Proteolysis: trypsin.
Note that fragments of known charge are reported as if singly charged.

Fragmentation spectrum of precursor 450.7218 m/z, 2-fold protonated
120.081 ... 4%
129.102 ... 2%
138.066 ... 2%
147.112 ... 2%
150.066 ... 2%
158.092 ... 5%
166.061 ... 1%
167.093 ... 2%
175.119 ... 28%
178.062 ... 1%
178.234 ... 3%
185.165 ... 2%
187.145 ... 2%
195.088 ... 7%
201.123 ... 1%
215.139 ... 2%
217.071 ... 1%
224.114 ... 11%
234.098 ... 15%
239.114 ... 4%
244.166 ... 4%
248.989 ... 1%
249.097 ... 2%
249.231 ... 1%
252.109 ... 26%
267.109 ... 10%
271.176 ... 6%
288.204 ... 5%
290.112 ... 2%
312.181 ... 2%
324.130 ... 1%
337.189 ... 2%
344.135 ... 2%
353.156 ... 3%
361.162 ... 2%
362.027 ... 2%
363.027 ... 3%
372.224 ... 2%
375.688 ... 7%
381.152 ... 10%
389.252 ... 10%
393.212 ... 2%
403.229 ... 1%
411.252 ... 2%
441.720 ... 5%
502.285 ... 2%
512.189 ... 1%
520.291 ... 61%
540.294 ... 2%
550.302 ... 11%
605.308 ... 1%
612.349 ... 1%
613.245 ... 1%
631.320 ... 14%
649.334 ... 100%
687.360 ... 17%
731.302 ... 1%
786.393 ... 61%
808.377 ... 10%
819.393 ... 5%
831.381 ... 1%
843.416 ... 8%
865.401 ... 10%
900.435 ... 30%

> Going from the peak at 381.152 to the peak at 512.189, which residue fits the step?
They sit 131.037 apart, and that matches methionine (M) (residue mass 131.040).

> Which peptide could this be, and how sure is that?
1. GGHEMTLR | firm, 99%

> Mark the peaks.
- y(1), 175.119
- y(2), 288.204
- y(3), 389.252
- y(4), 520.291
- y(5), 649.334
- y(6), 786.393
- y(7), 843.416
- b(3), 252.109
- b(4), 381.152
- b(5), 512.189
- b(6), 613.245
- y(1)-NH3, 158.092
- y(2)-NH3, 271.176
- y(3)-NH3, 372.224
- y(4)-H2O, 502.285
- y(5)-H2O, 631.320
- b(3)-H2O, 234.098
- a(3), 224.114
- a(4), 353.156
- prec-H2O^2+, 441.720
- prec, 900.435
- internal GH-CO, 167.093
- internal TL-CO, 187.145
- internal GH, 195.088
- internal TL, 215.139
- internal HE-CO, 239.114
- internal HE-H2O, 249.097
- internal HE, 267.109
- internal GHE, 324.130

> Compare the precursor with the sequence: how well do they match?
The m/z calculates to 450.7214, so the error is +0.8 ppm.

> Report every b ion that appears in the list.
b3, b4, b5 and b6.

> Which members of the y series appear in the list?
y1, y2, y3, y4, y5, y6 and y7.

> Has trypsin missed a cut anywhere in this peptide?
None were missed.